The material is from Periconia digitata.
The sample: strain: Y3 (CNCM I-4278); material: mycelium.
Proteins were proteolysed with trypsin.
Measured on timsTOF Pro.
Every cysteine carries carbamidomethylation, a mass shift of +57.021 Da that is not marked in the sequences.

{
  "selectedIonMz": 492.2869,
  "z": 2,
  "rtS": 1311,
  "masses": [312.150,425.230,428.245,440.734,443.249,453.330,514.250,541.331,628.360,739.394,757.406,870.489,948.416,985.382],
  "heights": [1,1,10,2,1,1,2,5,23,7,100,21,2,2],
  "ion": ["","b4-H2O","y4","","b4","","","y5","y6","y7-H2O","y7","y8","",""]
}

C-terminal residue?
Lysine, i.e. K.

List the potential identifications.
LIESLPSPK
Match probability: 99%

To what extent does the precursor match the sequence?
The calculated m/z equals 492.2922; accordingly, the error equals -10.8 ppm.